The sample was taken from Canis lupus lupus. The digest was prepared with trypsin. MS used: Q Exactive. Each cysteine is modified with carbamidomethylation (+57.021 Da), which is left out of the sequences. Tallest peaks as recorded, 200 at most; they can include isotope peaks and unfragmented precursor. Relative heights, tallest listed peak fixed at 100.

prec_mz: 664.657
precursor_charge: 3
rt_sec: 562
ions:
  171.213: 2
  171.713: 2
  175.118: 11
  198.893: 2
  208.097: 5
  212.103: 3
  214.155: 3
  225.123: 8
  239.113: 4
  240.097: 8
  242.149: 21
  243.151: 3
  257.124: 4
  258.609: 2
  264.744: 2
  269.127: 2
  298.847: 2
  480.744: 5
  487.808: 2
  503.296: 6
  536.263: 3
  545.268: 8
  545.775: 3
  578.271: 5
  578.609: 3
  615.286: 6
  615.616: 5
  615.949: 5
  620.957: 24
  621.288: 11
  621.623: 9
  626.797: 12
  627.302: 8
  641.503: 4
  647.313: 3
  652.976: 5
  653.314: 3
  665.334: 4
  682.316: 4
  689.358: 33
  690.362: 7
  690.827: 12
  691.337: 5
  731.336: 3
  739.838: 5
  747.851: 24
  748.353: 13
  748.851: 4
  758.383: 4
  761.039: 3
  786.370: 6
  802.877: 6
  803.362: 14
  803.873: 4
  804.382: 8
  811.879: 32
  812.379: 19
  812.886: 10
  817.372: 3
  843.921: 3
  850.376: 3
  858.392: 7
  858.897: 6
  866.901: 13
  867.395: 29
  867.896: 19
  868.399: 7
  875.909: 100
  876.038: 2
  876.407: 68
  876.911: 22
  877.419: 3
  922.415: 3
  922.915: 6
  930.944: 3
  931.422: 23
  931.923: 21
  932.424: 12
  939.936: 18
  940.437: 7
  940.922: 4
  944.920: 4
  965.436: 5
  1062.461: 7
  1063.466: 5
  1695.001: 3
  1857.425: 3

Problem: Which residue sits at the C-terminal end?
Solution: Arginine, symbol R.

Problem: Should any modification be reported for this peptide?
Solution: Yes, it carries deamidation on N10.

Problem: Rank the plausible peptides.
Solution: IQQQNQYERN[+0.9840]GENTIR
Assignment confidence: 99%

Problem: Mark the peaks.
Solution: 175.118 -> y1 | 503.296 -> y4 | 689.358 -> y6 | 804.382 -> y7 | 480.744 -> y8 2+ | 545.268 -> y9 2+ | 626.797 -> y10 2+ | 690.827 -> y11 2+ | 747.851 -> y12 2+ | 811.879 -> y13 2+ | 875.909 -> y14 2+ | 939.936 -> y15 2+ | 242.149 -> b2 | 786.370 -> y7-H2O | 536.263 -> y9-H2O 2+ | 682.316 -> y11-NH3 2+ | 802.877 -> y13-H2O 2+ | 803.362 -> y13-NH3 2+ | 866.901 -> y14-H2O 2+ | 867.395 -> y14-NH3 2+ | 931.422 -> y15-NH3 2+ | 225.123 -> b2-NH3 | 214.155 -> a2 | 257.124 -> int QQ | 243.151 -> b2 isotope | 627.302 -> y10 2+ isotope | 690.362 -> y6 isotope | 748.353 -> y12 2+ isotope | 748.851 -> y12 2+ 2nd isotope | 812.379 -> y13 2+ isotope | 812.886 -> y13 2+ 2nd isotope | 867.896 -> y14-NH3 2+ isotope | 868.399 -> y14-NH3 2+ 2nd isotope | 876.407 -> y14 2+ isotope | 876.911 -> y14 2+ 2nd isotope | 877.419 -> y14 2+ 3rd isotope | 931.923 -> y15-NH3 2+ isotope | 932.424 -> y15-NH3 2+ 2nd isotope | 940.437 -> y15 2+ isotope

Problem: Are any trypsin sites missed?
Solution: Yes; the enzyme missed 1, after R9.

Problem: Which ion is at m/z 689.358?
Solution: The ion observed at m/z 689.358 is y6. It represents the last 6 residues (GENTIR), charge 1+.